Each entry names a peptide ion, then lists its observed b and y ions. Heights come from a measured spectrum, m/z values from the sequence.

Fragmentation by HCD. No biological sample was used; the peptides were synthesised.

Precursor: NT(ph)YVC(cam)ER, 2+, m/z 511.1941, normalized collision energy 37
175.119		0.220 <y1>
282.134		0.020 <y4++>
296.064		0.040 <b2>
304.162		0.090 <y2>
363.666		0.020 <y5++>
464.192		0.800 <y3>
563.261		1.000 <y4>
726.324		0.530 <y5>

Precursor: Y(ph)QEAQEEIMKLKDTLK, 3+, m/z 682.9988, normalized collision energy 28
147.113		0.150 <y1>
361.245		0.080 <y3>
372.096		0.520 <b2>
488.797		0.030 <y8++>
501.138		0.120 <b3>
545.339		0.040 <y9++>
604.366		0.080 <y5>
609.860		0.110 <y10++>
717.451		0.040 <y6>
738.411		0.230 <y12++>
773.929		0.700 <y13++>
838.450		1.000 <y14++>
976.586		0.100 <y8>
1089.670		0.040 <y9>

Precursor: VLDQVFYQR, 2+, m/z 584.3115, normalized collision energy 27
175.119		0.070 <y1>
213.160		0.360 <b2>
303.178		0.070 <y2>
328.187		0.130 <b3>
420.722		0.020 <y6++>
456.245		0.160 <b4>
466.241		0.250 <y3>
478.235		0.020 <y7++>
534.777		0.040 <y8++>
555.314		0.080 <b5>
613.309		0.800 <y4>
702.382		0.020 <b6>
712.378		0.410 <y5>
840.436		0.230 <y6>
955.463		1.000 <y7>
1068.547		0.110 <y8>

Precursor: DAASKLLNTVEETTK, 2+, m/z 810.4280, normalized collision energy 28
147.113		0.170 <y1>
187.071		0.270 <b2>
248.160		0.260 <y2>
258.108		0.380 <b3>
345.140		0.430 <b4>
349.208		0.290 <y3>
473.235		0.260 <b5>
478.251		0.220 <y4>
586.320		0.620 <b6>
607.293		0.280 <y5>
638.361		0.270 <y11++>
681.877		0.550 <y12++>
699.404		0.380 <b7>
706.362		0.150 <y6>
717.396		0.330 <y13++>
752.914		0.410 <y14++>
807.409		0.270 <y7>
813.446		0.110 <b8>
914.494		0.070 <b9>
921.452		0.720 <y8>
1013.563		0.070 <b10>
1034.536		1.000 <y9>
1142.605		0.070 <b11>
1147.620		0.880 <y10>
1271.648		0.060 <b12>
1275.715		0.180 <y11>
1362.747		0.100 <y12>

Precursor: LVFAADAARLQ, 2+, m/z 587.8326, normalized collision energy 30
147.076		0.310 <y1>
213.160		0.750 <b2>
260.160		0.080 <y2>
360.228		0.220 <b3>
416.262		0.110 <y3>
431.265		0.110 <b4>
481.756		0.110 <y9++>
487.299		0.180 <y4>
502.302		0.030 <b5>
558.336		0.390 <y5>
673.363		0.630 <y6>
744.400		0.930 <y7>
815.437		0.620 <y8>
915.505		0.050 <b9>
962.505		1.000 <y9>
1028.589		0.040 <b10>
1061.574		0.040 <y10>

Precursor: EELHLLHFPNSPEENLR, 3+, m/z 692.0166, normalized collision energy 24
259.092		0.105 <b2>
379.196		0.184 <y6++>
422.712		0.026 <y7++>
436.735		0.211 <b7++>
509.235		0.079 <b4>
510.269		0.290 <b8++>
528.259		1.000 <y9++>
531.289		0.053 <y4>
601.794		0.342 <y10++>
615.817		0.132 <b10++>
622.320		0.079 <b5>
659.333		0.211 <b11++>
660.331		0.079 <y5>
670.323		0.105 <y11++>
726.865		0.105 <y12++>
735.404		0.079 <b6>
757.384		0.395 <y6>
783.407		0.158 <y13++>
844.416		0.132 <y7>
851.937		0.158 <y14++>
872.462		0.158 <b7>
908.479		0.079 <y15++>
958.459		0.079 <y8>
1019.531		0.237 <b8>
1055.512		0.316 <y9>

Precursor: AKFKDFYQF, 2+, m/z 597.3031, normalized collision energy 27
166.086		0.500 <y1>
200.139		0.550 <b2>
294.145		0.380 <y2>
347.208		0.180 <b3>
450.734		0.170 <b7++>
457.208		0.070 <y3>
475.303		0.120 <b4>
497.737		0.060 <y7++>
514.764		1.000 <b8++>
561.785		0.200 <y8++>
590.330		0.130 <b5>
604.277		0.030 <y4>
737.398		0.240 <b6>
847.398		0.240 <y6>
900.461		0.840 <b7>
994.467		1.000 <y7>
1028.520		0.470 <b8>

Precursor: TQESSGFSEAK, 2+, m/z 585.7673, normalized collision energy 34
147.113		0.070 <y1>
218.150		0.200 <y2>
230.114		0.830 <b2>
347.193		0.070 <y3>
359.156		0.130 <b3>
406.693		0.010 <y8++>
434.225		0.240 <y4>
446.188		0.010 <b4>
581.293		0.100 <y5>
638.314		0.250 <y6>
725.346		0.310 <y7>
812.378		0.630 <y8>
941.421		1.000 <y9>
1069.480		0.010 <y10>

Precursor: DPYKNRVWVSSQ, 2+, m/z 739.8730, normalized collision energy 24
147.076		0.140 <y1>
213.087		0.220 <b2>
234.108		0.310 <y2>
321.140		0.100 <y3>
376.150		0.090 <b3>
420.209		0.050 <y4>
504.245		0.020 <b4>
530.272		0.060 <b8++>
552.301		0.130 <y9++>
579.806		0.170 <b9++>
606.288		0.050 <y5>
623.322		0.100 <b10++>
633.833		0.080 <y10++>
666.838		0.110 <b11++>
682.359		1.000 <y11++>
705.357		0.070 <y6>
774.389		0.010 <b6>
861.458		0.100 <y7>
873.458		0.050 <b7>
975.501		0.180 <y8>
1059.537		0.100 <b8>
1103.596		0.050 <y9>
1158.605		0.200 <b9>
1245.637		0.080 <b10>
1266.659		0.010 <y10>